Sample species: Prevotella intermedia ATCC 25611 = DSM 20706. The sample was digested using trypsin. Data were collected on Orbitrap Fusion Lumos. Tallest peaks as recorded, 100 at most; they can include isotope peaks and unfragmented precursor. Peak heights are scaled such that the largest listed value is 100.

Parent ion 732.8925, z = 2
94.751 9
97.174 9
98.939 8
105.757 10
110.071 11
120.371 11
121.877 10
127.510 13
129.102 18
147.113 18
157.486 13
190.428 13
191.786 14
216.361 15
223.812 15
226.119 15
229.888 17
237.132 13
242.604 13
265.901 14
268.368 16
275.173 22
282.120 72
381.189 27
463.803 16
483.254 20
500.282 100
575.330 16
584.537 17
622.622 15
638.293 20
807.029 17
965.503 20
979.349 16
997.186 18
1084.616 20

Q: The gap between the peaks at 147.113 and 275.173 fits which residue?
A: Here the gap is 128.060, a match for glutamine (Q) with its residue mass of 128.059.

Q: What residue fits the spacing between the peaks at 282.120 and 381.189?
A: Delta = 99.069; match: valine (V) (residue mass 99.068).

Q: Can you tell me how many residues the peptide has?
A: 13 residues in total.

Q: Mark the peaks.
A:
- y_1 +K, 147.113
- y_2 +Q, 275.173
- y_4 +PQ, 500.282
- y_9, 1084.616
- b_3 +GSH, 282.120
- b_4 +V, 381.189
- b_6 +QE, 638.293
- b_9 +ITL, 965.503
- b_9 2+, 483.254
- y_1-H2O, 129.102
- PQ internal, 226.119
- imm(H), 110.071

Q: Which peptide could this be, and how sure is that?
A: GSHVQEITLPQQK
Confidence in the match: secure
Runners-up: -

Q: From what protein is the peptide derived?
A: Aerotolerance regulator BatD (CTM59_10250, A0A2M8TKN8), residues 199 to 211; it is shared, with other genes numbering 13.

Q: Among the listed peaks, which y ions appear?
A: y1, y2, y4 and y9.

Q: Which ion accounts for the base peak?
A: What appears at m/z 500.282 is y_4, namely the last 4 residues (PQQK), charge 1+.

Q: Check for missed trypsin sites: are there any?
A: No missed cleavages.